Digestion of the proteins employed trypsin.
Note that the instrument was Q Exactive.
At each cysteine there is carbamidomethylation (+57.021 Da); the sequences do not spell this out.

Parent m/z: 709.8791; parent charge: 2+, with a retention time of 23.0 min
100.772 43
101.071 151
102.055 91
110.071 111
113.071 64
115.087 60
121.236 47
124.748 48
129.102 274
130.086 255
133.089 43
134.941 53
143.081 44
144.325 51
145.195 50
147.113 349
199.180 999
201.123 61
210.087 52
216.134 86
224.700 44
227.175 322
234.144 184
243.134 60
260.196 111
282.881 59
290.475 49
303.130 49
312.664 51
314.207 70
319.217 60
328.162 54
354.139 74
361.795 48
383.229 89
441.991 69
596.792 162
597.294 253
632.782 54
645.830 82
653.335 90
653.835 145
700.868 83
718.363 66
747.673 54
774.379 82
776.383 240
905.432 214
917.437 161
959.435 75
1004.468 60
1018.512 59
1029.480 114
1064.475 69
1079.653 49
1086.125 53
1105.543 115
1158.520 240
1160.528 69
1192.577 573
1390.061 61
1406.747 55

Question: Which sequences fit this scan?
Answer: IISSIEQREESK - almost certain, 99%

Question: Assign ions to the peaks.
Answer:
- y1, 147.113
- y2, 234.144
- y6, 776.383
- y7, 905.432
- y8, 1018.512
- y9, 1105.543
- y10, 1192.577
- y10 2+, 596.792
- y11 2+, 653.335
- b2, 227.175
- b3, 314.207
- y1-H2O, 129.102
- y1-NH3, 130.086
- y2-H2O, 216.134
- b4-H2O, 383.229
- a2, 199.180
- parent-H2O 2+, 700.868
- internal IS, 201.123
- internal IE, 243.134
- Imm-Q, 101.071
- Imm-E, 102.055